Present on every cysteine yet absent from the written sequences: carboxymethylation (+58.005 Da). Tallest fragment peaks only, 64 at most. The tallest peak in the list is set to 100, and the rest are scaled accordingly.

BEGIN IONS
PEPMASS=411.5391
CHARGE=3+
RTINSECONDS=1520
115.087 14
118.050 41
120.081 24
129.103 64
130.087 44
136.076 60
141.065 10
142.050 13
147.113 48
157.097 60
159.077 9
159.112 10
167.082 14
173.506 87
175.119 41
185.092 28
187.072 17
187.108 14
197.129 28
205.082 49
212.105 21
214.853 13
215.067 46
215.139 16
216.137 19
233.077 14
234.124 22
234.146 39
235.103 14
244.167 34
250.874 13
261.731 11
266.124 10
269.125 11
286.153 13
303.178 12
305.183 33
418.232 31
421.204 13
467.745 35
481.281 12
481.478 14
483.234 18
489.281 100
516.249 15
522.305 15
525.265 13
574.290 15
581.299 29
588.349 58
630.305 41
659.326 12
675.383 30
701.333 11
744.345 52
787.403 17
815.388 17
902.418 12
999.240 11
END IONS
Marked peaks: 120.081 imm(F) | 129.103 y1-H2O | 130.087 y1-NH3 | 147.113 y1 | 157.097 a2 | 167.082 b2-H2O | 185.092 b2 | 216.137 y2-H2O | 234.146 y2 | 305.183 y3 | 467.745 y9 2+ | 516.249 y10-NH3 2+ | 574.290 y6 | 659.326 b6 | 787.403 y8
Hits:
#1 SPNFGRPGN(deam)ASK (prob. 0.95)
Theoretical neutral mass: 1231.5945 Da; Precursor mass error: +0.7 ppm; Share of listed intensity explained: 29%; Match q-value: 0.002; Protein: MYH6_7 (MEDL_36678, A0A8S3SV11); Location: 603-614

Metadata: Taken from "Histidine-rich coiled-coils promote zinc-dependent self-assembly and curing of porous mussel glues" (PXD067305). Species: Mytilus edulis. The digest was prepared with trypsin. Instrument | Orbitrap Fusion.